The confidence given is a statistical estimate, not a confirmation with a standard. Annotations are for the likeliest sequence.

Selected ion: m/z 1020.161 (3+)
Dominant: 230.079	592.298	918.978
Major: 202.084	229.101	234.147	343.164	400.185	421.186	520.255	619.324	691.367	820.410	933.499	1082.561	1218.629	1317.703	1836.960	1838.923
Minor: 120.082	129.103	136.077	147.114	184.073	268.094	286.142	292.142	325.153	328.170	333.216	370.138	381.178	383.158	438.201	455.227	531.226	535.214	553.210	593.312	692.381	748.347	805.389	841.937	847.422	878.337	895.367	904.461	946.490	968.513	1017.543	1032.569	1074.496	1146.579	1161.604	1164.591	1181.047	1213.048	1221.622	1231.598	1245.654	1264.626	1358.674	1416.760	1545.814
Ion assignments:
| m/z | ion |
|---|---|
| 129.103 | y(1)-H2O |
| 136.077 | Y immonium |
| 147.114 | y(1) |
| 202.084 | a(2) |
| 229.101 | int(PM) |
| 230.079 | b(2) |
| 234.147 | y(2) |
| 286.142 | int(DLG) |
| 292.142 | int(PGH) |
| 325.153 | b(3)-H2O |
| 328.170 | int(PMV) |
| 333.216 | y(3) |
| 343.164 | b(3) |
| 383.158 | b(4)-NH3 |
| 400.185 | b(4) |
| 421.186 | int(PGHE) |
| 520.255 | int(PGHEV) |
| 531.226 | b(5) |
| 592.298 | y(6) |
| 619.324 | int(PGHEVV) |
| 691.367 | y(7) |
| 820.410 | y(8) |
| 841.937 | y(16)++ |
| 878.337 | b(8)-NH3 |
| 895.367 | b(8) |
| 918.978 | y(18)++ |
| 933.499 | y(9) |
| 968.513 | y(19)++ |
| 1032.569 | y(10) |
| 1082.561 | y(21)++ |
| 1161.604 | y(11) |
| 1218.629 | y(12) |
| 1264.626 | y(24)++ |
| 1317.703 | y(13) |
| 1358.674 | y(26)++ |
| 1416.760 | y(14) |
| 1545.814 | y(15) |
| 1836.960 | y(18) |
Ranked matches:
* NDLGMSNYPMVPGHEVVGEVLEVGSDVSK | confident
Mods: none
Elemental formula: C131H208N34O46S2
Calculated monoisotopic mass: 3057.4423 Da
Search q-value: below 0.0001
Measured neutral mass: 3057.461 Da
Order taken from the database: N1-D2, S6-Y8, P9-M10, P12-G13, G24-D26

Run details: The specimen is from Arabidopsis thaliana. The sample: strain: Col-0; genotype: wild type; material: seedlings (cotyledons); treatment: lincomycin; time: 6 days after sowing; extract: soluble protein fraction. Enzyme: trypsin. Which instrument? Q Exactive.